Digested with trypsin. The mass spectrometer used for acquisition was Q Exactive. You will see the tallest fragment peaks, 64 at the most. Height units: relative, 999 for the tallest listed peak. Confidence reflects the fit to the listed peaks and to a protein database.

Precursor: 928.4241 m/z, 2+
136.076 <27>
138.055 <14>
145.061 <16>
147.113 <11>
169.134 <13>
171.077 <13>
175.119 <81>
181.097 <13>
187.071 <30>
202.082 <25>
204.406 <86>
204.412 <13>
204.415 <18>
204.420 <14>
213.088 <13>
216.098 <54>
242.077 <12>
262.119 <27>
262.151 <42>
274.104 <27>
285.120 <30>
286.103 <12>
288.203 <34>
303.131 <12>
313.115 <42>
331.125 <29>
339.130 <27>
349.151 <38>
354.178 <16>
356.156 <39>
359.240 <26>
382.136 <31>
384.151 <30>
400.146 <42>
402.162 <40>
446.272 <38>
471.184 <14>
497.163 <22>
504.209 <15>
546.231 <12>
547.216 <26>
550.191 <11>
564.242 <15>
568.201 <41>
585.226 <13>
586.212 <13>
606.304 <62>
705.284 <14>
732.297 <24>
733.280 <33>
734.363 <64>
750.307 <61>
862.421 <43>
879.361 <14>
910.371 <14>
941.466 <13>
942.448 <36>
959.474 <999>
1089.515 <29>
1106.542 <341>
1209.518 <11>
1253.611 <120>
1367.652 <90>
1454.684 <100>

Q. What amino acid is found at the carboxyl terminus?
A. Arginine (R).

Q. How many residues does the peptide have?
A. Length: 17 residues.

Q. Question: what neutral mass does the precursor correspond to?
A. Neutral mass: 1854.834 Da; formula: (m/z − 1.00728) × 2.

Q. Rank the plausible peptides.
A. ADSGASNFFPQQC[+57.0215]SALR [0.99]

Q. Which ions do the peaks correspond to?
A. y1 = 175.119; y2 = 288.203; y3 = 359.240; y4 = 446.272; y5 = 606.304; y6 = 734.363; y7 = 862.421; y8 = 959.474; y9 = 1106.542; y10 = 1253.611; y11 = 1367.652; y12 = 1454.684; b2 = 187.071; b3 = 274.104; b4 = 331.125; b5 = 402.162; b8 = 750.307; y8-H2O = 941.466; y8-NH3 = 942.448; y9-NH3 = 1089.515; b4-H2O = 313.115; b5-H2O = 384.151; b6-H2O = 471.184; b7-H2O = 585.226; b7-NH3 = 586.212; b8-H2O = 732.297; b8-NH3 = 733.280; b9-H2O = 879.361; a4 = 303.131; internal SG = 145.061; internal SN = 202.082; internal SGA = 216.098; internal NF = 262.119; internal SNF = 349.151; internal PQQ = 354.178

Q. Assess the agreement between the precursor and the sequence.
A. By calculation the m/z is 928.4232, which means an error of +0.9 ppm.